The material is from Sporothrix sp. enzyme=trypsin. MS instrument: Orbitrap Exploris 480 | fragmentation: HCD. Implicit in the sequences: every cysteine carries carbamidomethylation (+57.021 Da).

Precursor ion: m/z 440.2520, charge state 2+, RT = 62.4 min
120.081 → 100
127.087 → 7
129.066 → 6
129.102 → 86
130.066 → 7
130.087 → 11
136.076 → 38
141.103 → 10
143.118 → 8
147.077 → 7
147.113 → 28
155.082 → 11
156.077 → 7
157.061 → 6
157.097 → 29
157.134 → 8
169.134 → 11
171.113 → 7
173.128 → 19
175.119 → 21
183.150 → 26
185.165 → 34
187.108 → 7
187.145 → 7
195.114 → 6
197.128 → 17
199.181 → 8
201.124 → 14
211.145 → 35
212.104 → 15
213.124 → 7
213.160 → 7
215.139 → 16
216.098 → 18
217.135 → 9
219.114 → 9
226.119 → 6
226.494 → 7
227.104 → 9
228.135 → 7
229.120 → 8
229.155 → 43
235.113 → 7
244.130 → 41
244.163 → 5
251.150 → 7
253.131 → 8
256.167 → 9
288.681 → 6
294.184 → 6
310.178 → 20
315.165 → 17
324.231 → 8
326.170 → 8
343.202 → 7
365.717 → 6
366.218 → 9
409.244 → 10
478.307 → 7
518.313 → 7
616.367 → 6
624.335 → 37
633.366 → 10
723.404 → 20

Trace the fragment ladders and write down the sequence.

The precursor's neutral mass is 878.489 Da, given m/z 440.2520 and charge 2+.

y-ion ladder, read starting at the C-terminus, from H2O plus a proton (19.018):
y1 147.113: +128.095 = K
y2 310.178: +163.065 = Y
y3 409.244: +99.066 = V
y5 624.335: +215.091 = maybe N + T, or Q + S; order not shown
y6 723.404: +99.069 = V
From the last y ion to the intact peptide (MH+): 156.09 = maybe R, or G + V; order not shown

Here is the b series, read from the N-terminus and starting from a proton (1.007):
b(n) 157.097: +156.090 = maybe R, or G + V; order not shown
b(n) 256.167: +99.070 = V
b(n) 343.202: +87.035 = S

Joining the ladders at b 343.202 and y 409.244: 128.06 = Q

So far the sequence reads [gap 156.090]VSQVYK, with masses in place of the unread parts.

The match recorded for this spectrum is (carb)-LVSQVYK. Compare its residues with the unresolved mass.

(carb)-L accounts for the 156.090 gap (calc. 156.090).
Peptide mass: 878.486 Da (calculated).

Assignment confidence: 85%
Annotated peaks: y1 = 147.113 | y2 = 310.178 | y3 = 409.244 | y5 = 624.335 | y6 = 723.404 | b1 = 157.097 | b2 = 256.167 | b3 = 343.202 | y1-NH3 = 130.087 | a1 = 129.102 | internal VSQ = 315.165 | imm(Y) = 136.076